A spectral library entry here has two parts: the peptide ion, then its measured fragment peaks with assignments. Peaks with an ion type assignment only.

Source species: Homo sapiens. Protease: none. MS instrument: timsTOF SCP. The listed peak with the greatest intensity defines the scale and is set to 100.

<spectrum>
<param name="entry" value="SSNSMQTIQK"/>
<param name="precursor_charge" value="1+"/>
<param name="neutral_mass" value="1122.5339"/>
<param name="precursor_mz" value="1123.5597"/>
<peakList>
<peak mz="230.117" intensity="7" assignment="internal QT"/>
<peak mz="376.149" intensity="39" assignment="b4"/>
<peak mz="388.257" intensity="11" assignment="y3"/>
<peak mz="461.180" intensity="13" assignment="internal NSMQ"/>
<peak mz="462.176" intensity="7" assignment="internal NSMQ isotope"/>
<peak mz="471.253" intensity="8" assignment="internal QTIQ"/>
<peak mz="479.195" intensity="12" assignment="a5"/>
<peak mz="489.175" intensity="18" assignment="b5-H2O"/>
<peak mz="489.300" intensity="48" assignment="y4"/>
<peak mz="507.192" intensity="23" assignment="b5"/>
<peak mz="599.354" intensity="6" assignment="y5-H2O"/>
<peak mz="600.333" intensity="10" assignment="y5-NH3"/>
<peak mz="607.247" intensity="10" assignment="a6"/>
<peak mz="617.240" intensity="12" assignment="b6-H2O"/>
<peak mz="617.359" intensity="36" assignment="y5"/>
<peak mz="635.252" intensity="34" assignment="b6"/>
<peak mz="708.306" intensity="8" assignment="a7"/>
<peak mz="718.286" intensity="100" assignment="b7-H2O"/>
<peak mz="736.292" intensity="44" assignment="b7"/>
<peak mz="818.411" intensity="7" assignment="y7-NH3"/>
<peak mz="821.383" intensity="10" assignment="a8"/>
<peak mz="831.366" intensity="28" assignment="b8-H2O"/>
<peak mz="849.382" intensity="34" assignment="b8"/>
<peak mz="949.486" intensity="8" assignment="y8"/>
<peak mz="1105.554" intensity="7" assignment="precursor-H2O"/>
<peak mz="1106.542" intensity="35" assignment="precursor-NH3"/>
</peakList>
</spectrum>
Match confidence: 0.99

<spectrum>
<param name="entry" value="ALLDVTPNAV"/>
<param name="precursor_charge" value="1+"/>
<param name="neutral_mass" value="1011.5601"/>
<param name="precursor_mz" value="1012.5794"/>
<peakList>
<peak mz="212.106" intensity="8" assignment="internal PN"/>
<peak mz="283.142" intensity="14" assignment="internal PNA"/>
<peak mz="298.219" intensity="7" assignment="b3"/>
<peak mz="316.152" intensity="9" assignment="internal DVT"/>
<peak mz="342.207" intensity="8" assignment="internal LLD"/>
<peak mz="382.210" intensity="14" assignment="y4-H2O"/>
<peak mz="384.192" intensity="8" assignment="internal TPNA"/>
<peak mz="400.221" intensity="100" assignment="y4"/>
<peak mz="413.245" intensity="23" assignment="b4"/>
<peak mz="429.236" intensity="8" assignment="internal LDVT"/>
<peak mz="483.264" intensity="12" assignment="y5-H2O"/>
<peak mz="484.314" intensity="19" assignment="a5"/>
<peak mz="501.267" intensity="39" assignment="y5"/>
<peak mz="512.305" intensity="11" assignment="b5"/>
<peak mz="585.361" intensity="8" assignment="a6"/>
<peak mz="595.341" intensity="20" assignment="b6-H2O"/>
<peak mz="600.336" intensity="5" assignment="y6"/>
<peak mz="613.356" intensity="37" assignment="b6"/>
<peak mz="710.404" intensity="10" assignment="b7"/>
<peak mz="877.479" intensity="5" assignment="b9-H2O"/>
<peak mz="895.488" intensity="6" assignment="b9"/>
<peak mz="994.571" intensity="5" assignment="precursor-H2O"/>
</peakList>
</spectrum>
Match confidence: 0.99

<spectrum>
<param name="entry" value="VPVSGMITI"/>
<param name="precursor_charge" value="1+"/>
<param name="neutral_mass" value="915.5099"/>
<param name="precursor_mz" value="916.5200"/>
<peakList>
<peak mz="233.148" intensity="5" assignment="y2"/>
<peak mz="276.102" intensity="4" assignment="internal SGM"/>
<peak mz="284.161" intensity="10" assignment="internal PVS"/>
<peak mz="341.184" intensity="11" assignment="internal PVSG"/>
<peak mz="375.173" intensity="4" assignment="internal VSGM"/>
<peak mz="383.233" intensity="30" assignment="b4"/>
<peak mz="389.186" intensity="12" assignment="internal SGMI"/>
<peak mz="440.250" intensity="22" assignment="b5"/>
<peak mz="472.223" intensity="25" assignment="internal PVSGM"/>
<peak mz="477.276" intensity="6" assignment="y4"/>
<peak mz="534.298" intensity="3" assignment="y5"/>
<peak mz="543.303" intensity="29" assignment="a6"/>
<peak mz="571.294" intensity="100" assignment="b6"/>
<peak mz="585.311" intensity="24" assignment="internal PVSGMI"/>
<peak mz="621.328" intensity="19" assignment="y6"/>
<peak mz="656.379" intensity="56" assignment="a7"/>
<peak mz="666.361" intensity="8" assignment="b7-H2O"/>
<peak mz="684.373" intensity="95" assignment="b7"/>
<peak mz="720.394" intensity="8" assignment="y7"/>
<peak mz="767.416" intensity="24" assignment="b8-H2O"/>
<peak mz="785.428" intensity="26" assignment="b8"/>
<peak mz="817.450" intensity="42" assignment="y8"/>
<peak mz="898.505" intensity="10" assignment="precursor-H2O"/>
</peakList>
</spectrum>
Match confidence: 0.99

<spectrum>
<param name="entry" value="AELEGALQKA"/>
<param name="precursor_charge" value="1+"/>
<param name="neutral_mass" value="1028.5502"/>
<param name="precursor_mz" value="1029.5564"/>
<peakList>
<peak mz="314.173" intensity="18" assignment="b3"/>
<peak mz="346.212" intensity="17" assignment="y3"/>
<peak mz="370.210" intensity="11" assignment="internal GALQ"/>
<peak mz="415.226" intensity="9" assignment="a4"/>
<peak mz="443.222" intensity="23" assignment="b4"/>
<peak mz="459.297" intensity="55" assignment="y4"/>
<peak mz="482.224" intensity="11" assignment="b5-H2O"/>
<peak mz="500.235" intensity="27" assignment="b5"/>
<peak mz="530.331" intensity="13" assignment="y5"/>
<peak mz="543.280" intensity="31" assignment="a6"/>
<peak mz="553.261" intensity="37" assignment="b6-H2O"/>
<peak mz="571.272" intensity="100" assignment="b6"/>
<peak mz="587.352" intensity="58" assignment="y6"/>
<peak mz="656.362" intensity="48" assignment="a7"/>
<peak mz="684.359" intensity="24" assignment="b7"/>
<peak mz="716.399" intensity="44" assignment="y7"/>
<peak mz="784.418" intensity="7" assignment="a8"/>
<peak mz="812.417" intensity="44" assignment="b8"/>
<peak mz="829.483" intensity="46" assignment="y8"/>
<peak mz="923.473" intensity="9" assignment="b9-NH3"/>
<peak mz="940.511" intensity="7" assignment="b9"/>
<peak mz="1011.566" intensity="15" assignment="precursor-H2O"/>
</peakList>
</spectrum>
Match confidence: 0.99

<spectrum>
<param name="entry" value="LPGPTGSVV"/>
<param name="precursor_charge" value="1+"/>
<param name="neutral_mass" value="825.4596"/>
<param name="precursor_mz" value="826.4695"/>
<peakList>
<peak mz="353.186" intensity="6" assignment="internal PGPT"/>
<peak mz="361.206" intensity="7" assignment="y4"/>
<peak mz="365.222" intensity="5" assignment="b4"/>
<peak mz="448.262" intensity="6" assignment="b5-H2O"/>
<peak mz="466.271" intensity="6" assignment="b5"/>
<peak mz="505.274" intensity="5" assignment="b6-H2O"/>
<peak mz="559.308" intensity="14" assignment="y6"/>
<peak mz="598.321" intensity="6" assignment="y7-H2O"/>
<peak mz="610.318" intensity="14" assignment="b7"/>
<peak mz="616.330" intensity="66" assignment="y7"/>
<peak mz="681.390" intensity="10" assignment="a8"/>
<peak mz="691.381" intensity="10" assignment="b8-H2O"/>
<peak mz="695.364" intensity="7" assignment="y8-H2O"/>
<peak mz="709.387" intensity="64" assignment="b8"/>
<peak mz="713.385" intensity="100" assignment="y8"/>
<peak mz="808.444" intensity="44" assignment="precursor-H2O"/>
</peakList>
</spectrum>
Match confidence: 0.99